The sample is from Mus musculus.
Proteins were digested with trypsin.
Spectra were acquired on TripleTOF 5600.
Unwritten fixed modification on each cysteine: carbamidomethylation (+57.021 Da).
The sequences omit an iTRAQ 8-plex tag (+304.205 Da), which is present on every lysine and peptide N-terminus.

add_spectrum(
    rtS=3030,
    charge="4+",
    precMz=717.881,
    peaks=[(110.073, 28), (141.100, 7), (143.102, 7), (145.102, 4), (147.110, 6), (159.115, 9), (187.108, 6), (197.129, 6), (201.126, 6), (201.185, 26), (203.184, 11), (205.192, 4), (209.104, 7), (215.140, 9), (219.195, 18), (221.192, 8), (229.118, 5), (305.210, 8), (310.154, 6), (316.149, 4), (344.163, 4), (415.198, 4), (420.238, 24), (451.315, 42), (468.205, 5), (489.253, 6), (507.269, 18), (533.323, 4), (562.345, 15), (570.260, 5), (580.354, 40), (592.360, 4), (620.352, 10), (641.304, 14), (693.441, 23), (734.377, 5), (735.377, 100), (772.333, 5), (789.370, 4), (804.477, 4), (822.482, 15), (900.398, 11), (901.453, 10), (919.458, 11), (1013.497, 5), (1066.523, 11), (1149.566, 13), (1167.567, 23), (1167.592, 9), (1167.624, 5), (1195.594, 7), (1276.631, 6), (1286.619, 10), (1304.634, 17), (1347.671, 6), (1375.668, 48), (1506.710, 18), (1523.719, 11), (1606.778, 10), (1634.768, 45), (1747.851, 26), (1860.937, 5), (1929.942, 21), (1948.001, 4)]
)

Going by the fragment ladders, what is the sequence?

A neutral mass of 2867.495 Da follows from the precursor at m/z 717.881 with charge 4+.

y ladder from the C-terminus, baseline water + proton = 19.018:
y1 451.315: +432.297 = K(+304.21)
y2 580.354: +129.039 = E
y3 693.441: +113.087 = L/I
y4 822.482: +129.041 = E
Gap between the last y ion and the whole peptide (MH+): 2046.02 = an unassigned stretch

b series from the N-terminal end, starting value H+ (1.007):
b1 420.238: +419.231 = D with the terminal +304.21
b2 507.269: +87.031 = S
b3 620.352: +113.083 = L/I
b4 735.377: +115.025 = D
b6 919.458: +184.081 = maybe P + S; order not shown
b7 1066.523: +147.065 = F
b8 1167.567: +101.044 = T
b9 1304.634: +137.067 = H
b10 1375.668: +71.034 = A
b11 1506.710: +131.042 = M
b12 1634.768: +128.058 = Q
b13 1747.851: +113.083 = L/I
b14 1860.937: +113.086 = L/I

Across the two ladders, b 1860.937 to the complement of y 822.482: 186.09 = maybe W, or S + V; order not shown

Result: DSLD<184.081>FTHAMQLL<186.09>ELEK, incomplete where a mass is shown. Leu and Ile weigh the same, so both are written L.

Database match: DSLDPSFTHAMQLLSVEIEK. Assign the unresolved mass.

PS accounts for the 184.081 gap (calc. 184.085).
SV accounts for the 186.09 gap (calc. 186.100).
Calculated mass 2867.520 Da; observed 2867.495 Da.

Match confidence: 0.99
Peak labels:
451.32 → y1
580.35 → y2
693.44 → y3
822.48 → y4
420.24 → b1
507.27 → b2
620.35 → b3
735.38 → b4
919.46 → b6
1066.52 → b7
1167.57 → b8
1304.63 → b9
1375.67 → b10
1506.71 → b11
1634.77 → b12
1747.85 → b13
1860.94 → b14
562.35 → y2-H2O
804.48 → y4-H2O
489.25 → b2-H2O
901.45 → b6-H2O
1149.57 → b8-H2O
1286.62 → b9-H2O
1929.94 → b15-H2O
592.36 → a3
1276.63 → a9
1347.67 → a10
1606.78 → a12
187.11 → internal SV
209.10 → internal HA
229.12 → internal LD
316.15 → internal SLD
570.26 → internal PSFTH
641.30 → internal PSFTHA
110.07 → imm H
305.21 → cleaved tag